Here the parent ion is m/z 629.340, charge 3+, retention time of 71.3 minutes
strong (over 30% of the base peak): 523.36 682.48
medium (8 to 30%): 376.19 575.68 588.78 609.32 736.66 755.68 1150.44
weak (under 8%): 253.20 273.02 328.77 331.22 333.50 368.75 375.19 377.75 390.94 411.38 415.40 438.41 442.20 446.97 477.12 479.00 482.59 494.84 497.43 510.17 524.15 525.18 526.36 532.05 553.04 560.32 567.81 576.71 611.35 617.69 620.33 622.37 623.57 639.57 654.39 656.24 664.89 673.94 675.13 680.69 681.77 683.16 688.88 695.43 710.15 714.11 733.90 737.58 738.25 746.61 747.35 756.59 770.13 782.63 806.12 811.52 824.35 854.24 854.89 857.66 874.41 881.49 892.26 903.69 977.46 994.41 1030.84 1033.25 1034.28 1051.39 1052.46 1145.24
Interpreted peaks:
- y1 +K[TMT6plex], 376.19
- y2 +F, 523.36
- y3 +V, 622.37
- y4 +N, 736.66
- y4²⁺, 368.75
- y9²⁺, 588.78
- y10²⁺ +T, 639.57
- y11²⁺ +V, 688.88
- b4, 510.17
- b5 +V, 609.32
- b6 +T, 710.15
- b9 +NGL, 994.41
- b10 +G, 1051.39
- b10²⁺, 526.36
- b11 +V, 1150.44
- b11²⁺, 575.68
- b13²⁺ +NV, 682.48
- b14²⁺ +F, 755.68
- y3 iso1, 623.57
- y4 iso1, 737.58
- b10 iso1, 1052.46
Putative IDs:
* C[Carbamidomethyl]SYVVTNGLGVNVFK[TMT6plex]: 99%
Molecular formula: C82[13C]4H137N20[15N]O24S | Bond coverage: 9 of 14 | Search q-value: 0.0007 | From protein: Nicotinamide phosphoribosyltransferase (Nampt, Q99KQ4) | Location: 401-415 | Neutral mass: 1884.998 Da | Stretches of unproven order: C1-V4, N7-L9

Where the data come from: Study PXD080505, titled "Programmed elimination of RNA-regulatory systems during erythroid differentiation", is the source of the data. Species in the dataset: Homo sapiens and Mus musculus. Sample conditions: material: sorted blood reticulocytes; method: TMT multiplexed, SPS-MS3 with FAIMS; fraction: BPRP fraction 10. Proteins were proteolysed with trypsin. Fragmentation was carried out by CID. Fragments were measured at unit resolution, so match them within 0.5 m/z.